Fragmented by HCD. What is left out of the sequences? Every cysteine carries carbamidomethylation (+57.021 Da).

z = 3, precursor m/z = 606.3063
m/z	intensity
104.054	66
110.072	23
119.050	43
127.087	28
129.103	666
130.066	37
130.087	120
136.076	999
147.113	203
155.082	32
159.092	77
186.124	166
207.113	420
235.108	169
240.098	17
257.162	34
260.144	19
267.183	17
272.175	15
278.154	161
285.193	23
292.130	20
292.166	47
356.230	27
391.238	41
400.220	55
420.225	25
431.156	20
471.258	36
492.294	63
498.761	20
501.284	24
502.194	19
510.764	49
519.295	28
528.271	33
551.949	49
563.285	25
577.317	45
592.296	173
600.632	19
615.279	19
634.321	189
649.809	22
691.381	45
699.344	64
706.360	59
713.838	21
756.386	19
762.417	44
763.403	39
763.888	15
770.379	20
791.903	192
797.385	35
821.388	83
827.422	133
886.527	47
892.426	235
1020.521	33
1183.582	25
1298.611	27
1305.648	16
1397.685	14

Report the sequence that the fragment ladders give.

The precursor is at m/z 606.3063, its charge is 3+, and its neutral mass is 1815.897 Da.

y ions read from the C-terminal end; the starting point is water plus a proton (19.018):
y1 147.113: +128.095 = K
y2 278.154: +131.041 = M
y3 391.238: +113.084 = L/I
y4 577.317: +186.079 = W
y5 706.360: +129.043 = E
y6 821.388: +115.028 = perhaps D
y7 892.426: +71.038 = A
y8 1020.521: +128.095 = K
y9 1183.582: +163.061 = Y
y10 1298.611: +115.029 = D
y11 1397.685: +99.074 = V
Gap from the last y ion to MH+: 419.22 = unidentified residues

In the b series, reading runs from the N-terminus and begins at a proton (1.007):
b2 235.108: +234.101 = maybe A + Y, or F + S, or H + P; order not shown
b3 292.130: +57.022 = G
b4 420.225: +128.095 = K
b5 519.295: +99.070 = V
b6 634.321: +115.026 = D
b7 797.385: +163.064 = Y

That gives <234.101>GKVDYKA<115.028>EWLMK; these steps do not settle the rest. I and L are not distinguished.

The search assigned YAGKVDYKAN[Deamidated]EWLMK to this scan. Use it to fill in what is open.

YA weighs 234.100, for the gap of 234.101.
N[Deamidated] weighs 115.027, for the gap of 115.028.
The peptide's calculated mass is 1815.887 Da.

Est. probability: 0.99
Peak annotations: imm(M) = 104.054, y1-H2O = 129.103, y1-NH3 = 130.087, imm(Y) = 136.076, y1 = 147.113, imm(W) = 159.092, internal GK = 186.124, a2 = 207.113, b2 = 235.108, internal AGK = 257.162, y2-H2O = 260.144, y2 = 278.154, internal GKV = 285.193, b3 = 292.130, internal YK = 292.166, internal AGKV = 356.230, y3 = 391.238, internal GKVD = 400.220, b4 = 420.225, internal N[Deamidated]EW = 431.156, b9^2 = 498.761, b5-H2O = 501.284, internal AN[Deamidated]EW = 502.194, y8^2 = 510.764, b5 = 519.295, y13^3 = 528.271, y14^3 = 551.949, y4 = 577.317, y9^2 = 592.296, prec-NH3^3 = 600.632, b6 = 634.321, y10^2 = 649.809, y11^2 = 699.344, y5 = 706.360, b12^2 = 713.838, b13^2 = 770.379, y13^2 = 791.903, b7 = 797.385, y6 = 821.388, y14^2 = 827.422, y7 = 892.426, y8 = 1020.521, y9 = 1183.582, y10 = 1298.611, y11 = 1397.685